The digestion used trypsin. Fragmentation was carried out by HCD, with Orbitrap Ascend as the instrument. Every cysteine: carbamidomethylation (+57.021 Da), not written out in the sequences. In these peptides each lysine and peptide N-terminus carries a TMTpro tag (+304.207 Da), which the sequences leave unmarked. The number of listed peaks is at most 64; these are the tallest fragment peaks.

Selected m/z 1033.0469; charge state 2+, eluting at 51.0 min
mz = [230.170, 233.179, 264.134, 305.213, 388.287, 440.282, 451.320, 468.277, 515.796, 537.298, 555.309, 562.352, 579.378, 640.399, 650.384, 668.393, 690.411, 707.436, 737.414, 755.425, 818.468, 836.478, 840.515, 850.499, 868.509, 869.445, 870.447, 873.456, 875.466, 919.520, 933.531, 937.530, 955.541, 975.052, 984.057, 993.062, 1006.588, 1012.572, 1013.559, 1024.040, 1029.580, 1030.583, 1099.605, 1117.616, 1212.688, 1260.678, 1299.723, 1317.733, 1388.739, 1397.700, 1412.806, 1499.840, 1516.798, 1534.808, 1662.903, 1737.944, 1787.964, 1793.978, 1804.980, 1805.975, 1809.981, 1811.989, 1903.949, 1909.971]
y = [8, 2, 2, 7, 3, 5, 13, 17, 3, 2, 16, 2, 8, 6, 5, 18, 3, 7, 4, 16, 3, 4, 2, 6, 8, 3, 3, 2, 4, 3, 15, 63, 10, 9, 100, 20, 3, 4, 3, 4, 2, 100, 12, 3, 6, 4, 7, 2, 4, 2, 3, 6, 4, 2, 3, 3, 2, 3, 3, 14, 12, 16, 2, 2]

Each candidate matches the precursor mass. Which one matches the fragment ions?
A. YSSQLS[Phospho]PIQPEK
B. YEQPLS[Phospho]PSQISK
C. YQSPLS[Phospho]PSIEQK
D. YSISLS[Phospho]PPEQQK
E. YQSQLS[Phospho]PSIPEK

YSISLS[Phospho]PPEQQK, listed as D. Matching b and y ions: 3 for A, 2 for B, 3 for C, 13 for D and 2 for E.

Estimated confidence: high
Annotated peaks: 305.213 (intact tag), 440.282 (a1), 451.320 (y1), 468.277 (b1), 515.796 (y6(2+)), 537.298 (b2-H2O), 555.309 (b2), 562.352 (y2-NH3), 579.378 (y2), 640.399 (a3), 650.384 (b3-H2O), 668.393 (b3), 690.411 (y3-NH3), 707.436 (y3), 737.414 (b4-H2O), 755.425 (b4), 818.468 (y4-H2O), 836.478 (y4), 840.515 (a5), 850.499 (b5-H2O), 868.509 (b5), 933.531 (y5), 937.530 (b6-H3PO4), 984.057 (precursor-H3PO4(2+)), 1012.572 (y6-H2O), 1013.559 (y6-NH3), 1024.040 (precursor-H2O(2+)), 1030.583 (y6), 1099.605 (y7-H3PO4), 1212.688 (y8-H3PO4), 1260.678 (b9-H3PO4), 1299.723 (y9-H3PO4), 1388.739 (b10-H3PO4), 1397.700 (y9), 1412.806 (y10-H3PO4), 1499.840 (y11-H3PO4), 1516.798 (b11-H3PO4)